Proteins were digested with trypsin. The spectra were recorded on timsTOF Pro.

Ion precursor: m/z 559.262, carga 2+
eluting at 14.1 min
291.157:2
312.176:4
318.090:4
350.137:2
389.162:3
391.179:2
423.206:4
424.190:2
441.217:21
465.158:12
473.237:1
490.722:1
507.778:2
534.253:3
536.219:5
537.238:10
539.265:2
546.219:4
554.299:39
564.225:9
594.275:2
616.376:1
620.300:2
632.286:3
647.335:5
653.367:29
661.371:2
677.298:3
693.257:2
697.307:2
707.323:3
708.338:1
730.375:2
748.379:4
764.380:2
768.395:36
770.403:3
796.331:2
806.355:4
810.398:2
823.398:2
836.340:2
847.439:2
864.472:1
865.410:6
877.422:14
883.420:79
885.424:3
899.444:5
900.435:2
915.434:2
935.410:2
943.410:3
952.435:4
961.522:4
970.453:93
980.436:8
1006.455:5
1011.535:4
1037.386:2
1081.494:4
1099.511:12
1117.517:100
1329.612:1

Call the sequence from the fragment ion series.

Precursor m/z 559.262, charge 2+, neutral mass 1116.509 Da.

y series, C-terminal end first, starting from the mass of water plus a proton (19.018):
y2 312.176: +293.158 = possibly H + R (order not shown)
y3 441.217: +129.041 = E
y4 554.299: +113.082 = L/I
y5 653.367: +99.068 = V
y6 768.395: +115.028 = D
y7 883.420: +115.025 = D
y8 970.453: +87.033 = S
Step from the last y ion to MH+: 147.06 = F

b series, read from the N-terminus, starting from a proton (1.007):
b(n) 465.158: +464.151 = an unassigned stretch
b(n) 564.225: +99.067 = V
b(n) 806.355: +242.130 = possibly E + L/I, or K + N (order not shown)
b(n) 943.410: +137.055 = H
Step from the final b ion to the whole peptide (MH+ - H2O): 156.10 = R

The match is FSDDVIEHR (calculated mass 1116.520 Da). The steps do not tell L from I, so the letters chosen there are not shown by the ladders.

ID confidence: 0.99
Ion assignments: y2 at 312.176; internal-SDD at 318.090; y3-18 at 423.206; y3-17 at 424.190; y3 at 441.217; b4 at 465.158; b5-18 at 546.219; y4 at 554.299; b5 at 564.225; y5 at 653.367; y6 at 768.395; b7 at 806.355; y7-18 at 865.410; y7 at 883.420; b8 at 943.410; y8-18 at 952.435; y8 at 970.453; precursor at 1117.517